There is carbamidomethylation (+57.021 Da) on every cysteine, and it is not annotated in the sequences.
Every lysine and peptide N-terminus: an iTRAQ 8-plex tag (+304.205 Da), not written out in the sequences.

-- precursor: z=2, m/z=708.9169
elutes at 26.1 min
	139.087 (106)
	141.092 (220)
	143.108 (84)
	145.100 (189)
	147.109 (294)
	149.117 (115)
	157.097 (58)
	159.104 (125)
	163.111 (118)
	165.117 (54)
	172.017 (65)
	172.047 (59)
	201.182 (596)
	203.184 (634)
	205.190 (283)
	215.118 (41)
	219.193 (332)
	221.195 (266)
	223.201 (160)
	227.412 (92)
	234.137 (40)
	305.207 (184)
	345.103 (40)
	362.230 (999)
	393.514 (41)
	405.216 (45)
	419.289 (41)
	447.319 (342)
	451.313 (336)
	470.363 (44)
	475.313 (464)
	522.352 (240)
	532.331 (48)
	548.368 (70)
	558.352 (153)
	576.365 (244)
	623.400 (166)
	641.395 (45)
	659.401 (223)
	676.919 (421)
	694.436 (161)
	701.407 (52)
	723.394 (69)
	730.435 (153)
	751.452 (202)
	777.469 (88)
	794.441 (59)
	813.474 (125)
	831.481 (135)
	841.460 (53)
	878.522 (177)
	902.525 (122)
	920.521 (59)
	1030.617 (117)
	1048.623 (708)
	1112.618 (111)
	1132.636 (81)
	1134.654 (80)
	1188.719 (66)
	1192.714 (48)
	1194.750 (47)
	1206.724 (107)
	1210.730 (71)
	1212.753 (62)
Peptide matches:
  GITM[Oxidation]ATAK, 99%
Monoisotopic mass: 1415.8268 Da
Error: -5.3 ppm
Explained intensity: 43%
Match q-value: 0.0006
Measured neutral mass: 1415.819 Da
Residues the ladder does not order: none
Peak assignments: 305.207 -> tag ion; 362.230 -> b1; 447.319 -> a2; 451.313 -> y1; 475.313 -> b2; 522.352 -> y2; 548.368 -> a3; 558.352 -> b3-H2O; 576.365 -> b3; 623.400 -> y3; 659.401 -> b4-CH4SO; 676.919 -> precursor-CH4SO^2+; 694.436 -> y4; 723.394 -> b4; 730.435 -> b5-CH4SO; 777.469 -> y5-CH4SO; 794.441 -> b5; 831.481 -> b6-CH4SO; 841.460 -> y5; 878.522 -> y6-CH4SO

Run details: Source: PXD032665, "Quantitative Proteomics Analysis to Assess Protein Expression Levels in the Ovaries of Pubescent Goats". Sample origin: Capra hircus. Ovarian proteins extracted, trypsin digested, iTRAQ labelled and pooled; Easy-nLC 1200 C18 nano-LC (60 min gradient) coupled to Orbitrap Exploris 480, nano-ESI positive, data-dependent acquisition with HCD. Digestion enzyme: trypsin.